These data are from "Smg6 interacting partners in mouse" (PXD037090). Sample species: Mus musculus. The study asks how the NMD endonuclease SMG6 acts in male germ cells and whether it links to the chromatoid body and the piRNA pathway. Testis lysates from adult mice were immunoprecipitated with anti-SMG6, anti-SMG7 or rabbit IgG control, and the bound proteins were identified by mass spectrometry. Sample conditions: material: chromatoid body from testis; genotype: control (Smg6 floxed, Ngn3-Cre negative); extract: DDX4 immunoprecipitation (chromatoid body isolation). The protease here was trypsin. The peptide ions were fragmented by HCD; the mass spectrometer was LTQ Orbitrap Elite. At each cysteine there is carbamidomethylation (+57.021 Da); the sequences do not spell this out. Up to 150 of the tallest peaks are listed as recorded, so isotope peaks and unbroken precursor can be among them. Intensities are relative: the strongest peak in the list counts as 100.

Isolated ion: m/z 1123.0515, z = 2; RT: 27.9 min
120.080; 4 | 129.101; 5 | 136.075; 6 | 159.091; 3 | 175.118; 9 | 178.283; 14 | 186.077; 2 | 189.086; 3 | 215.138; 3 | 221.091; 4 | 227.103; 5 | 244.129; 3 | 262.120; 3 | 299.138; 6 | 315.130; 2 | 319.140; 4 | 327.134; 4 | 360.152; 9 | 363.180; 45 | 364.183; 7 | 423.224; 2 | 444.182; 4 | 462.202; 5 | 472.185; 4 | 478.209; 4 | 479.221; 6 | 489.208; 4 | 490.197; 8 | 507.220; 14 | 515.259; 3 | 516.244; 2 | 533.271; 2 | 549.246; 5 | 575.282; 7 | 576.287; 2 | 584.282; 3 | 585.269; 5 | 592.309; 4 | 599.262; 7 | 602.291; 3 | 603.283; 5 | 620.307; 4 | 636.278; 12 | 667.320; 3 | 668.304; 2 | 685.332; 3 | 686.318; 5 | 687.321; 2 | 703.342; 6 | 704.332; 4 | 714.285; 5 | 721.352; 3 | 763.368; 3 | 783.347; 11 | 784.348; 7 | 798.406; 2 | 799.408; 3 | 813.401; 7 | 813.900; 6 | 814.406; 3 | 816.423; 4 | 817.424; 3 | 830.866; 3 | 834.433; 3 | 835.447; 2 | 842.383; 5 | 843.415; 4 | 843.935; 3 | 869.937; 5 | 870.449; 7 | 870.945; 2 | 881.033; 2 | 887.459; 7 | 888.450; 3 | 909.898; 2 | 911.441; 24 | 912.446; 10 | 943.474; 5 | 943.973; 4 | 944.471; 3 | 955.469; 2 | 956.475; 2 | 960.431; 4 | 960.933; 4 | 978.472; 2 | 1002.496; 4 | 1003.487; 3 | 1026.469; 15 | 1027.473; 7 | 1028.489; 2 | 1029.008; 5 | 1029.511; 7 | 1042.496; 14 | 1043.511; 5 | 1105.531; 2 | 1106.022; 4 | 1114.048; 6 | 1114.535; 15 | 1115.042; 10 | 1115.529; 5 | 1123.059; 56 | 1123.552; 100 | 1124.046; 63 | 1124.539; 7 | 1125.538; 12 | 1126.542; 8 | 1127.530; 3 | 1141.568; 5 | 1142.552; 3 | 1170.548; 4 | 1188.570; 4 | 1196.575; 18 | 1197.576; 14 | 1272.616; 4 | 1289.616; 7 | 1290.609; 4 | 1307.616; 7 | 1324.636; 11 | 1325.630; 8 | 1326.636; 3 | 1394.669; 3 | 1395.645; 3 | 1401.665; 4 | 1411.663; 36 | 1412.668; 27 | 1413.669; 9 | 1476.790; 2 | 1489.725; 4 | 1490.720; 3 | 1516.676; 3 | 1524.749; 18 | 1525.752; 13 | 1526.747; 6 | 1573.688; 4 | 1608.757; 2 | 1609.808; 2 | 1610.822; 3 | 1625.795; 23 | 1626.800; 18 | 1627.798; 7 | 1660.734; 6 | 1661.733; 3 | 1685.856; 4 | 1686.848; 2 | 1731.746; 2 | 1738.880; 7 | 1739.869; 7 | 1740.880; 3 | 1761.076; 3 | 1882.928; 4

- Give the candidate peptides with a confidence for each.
  STGNFLTLSQAVDKFSADGMR
Est. probability: 0.99

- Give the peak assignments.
  120.08 = imm(F), 175.12 = y1, 189.09 = b2, 215.14 = LT internal, 244.13 = DK internal, 262.12 = NF internal, 319.14 = GNF internal, 360.15 = b4, 363.18 = y3, 364.18 = y3 isotope, 478.21 = y4, 489.21 = b5-H2O, 490.20 = b5-NH3, 507.22 = b5, 549.25 = y5, 592.31 = a6, 602.29 = b6-H2O, 603.28 = b6-NH3, 620.31 = b6, 636.28 = y6, 703.34 = b7-H2O, 704.33 = b7-NH3, 721.35 = b7, 783.35 = y7, 784.35 = y7 isotope, 813.40 = y15²⁺, 813.90 = y15²⁺ isotope, 814.41 = y15²⁺ 2nd isotope, 816.42 = b8-H2O, 817.42 = b8-H2O isotope, 834.43 = b8, 869.94 = y16²⁺, 911.44 = y8, 912.45 = y8 isotope, 943.47 = y17²⁺, 943.97 = y17²⁺ isotope, 944.47 = y17²⁺ 2nd isotope, 1026.47 = y9, 1027.47 = y9 isotope, 1029.01 = y19²⁺, 1029.51 = y19²⁺ isotope, 1114.05 = precursor-H2O²⁺, 1114.54 = precursor-NH3²⁺, 1115.04 = precursor-NH3²⁺ isotope, 1125.54 = y10, 1126.54 = y10 isotope, 1196.58 = y11, 1197.58 = y11 isotope, 1307.62 = y12-NH3, 1324.64 = y12, 1325.63 = y12 isotope, 1326.64 = y12 2nd isotope, 1411.66 = y13, 1412.67 = y13 isotope, 1413.67 = y13 2nd isotope, 1524.75 = y14, 1525.75 = y14 isotope, 1526.75 = y14 2nd isotope, 1608.76 = y15-NH3, 1625.80 = y15, 1626.80 = y15 isotope, 1627.80 = y15 2nd isotope, 1738.88 = y16, 1882.93 = b18

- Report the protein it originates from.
  Leucine--tRNA ligase, cytoplasmic (Lars1, Q8BMJ2), residues 722 to 742.

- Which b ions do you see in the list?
  b2, b4, b5, b6, b7, b8 and b18.

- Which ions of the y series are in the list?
  y1, y3, y4, y5, y6, y7, y8, y9, y10, y11, y12, y13, y14, y15, y16, y17 and y19.

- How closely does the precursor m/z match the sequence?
  By calculation the m/z is 1123.0495, which means an error of +1.8 ppm.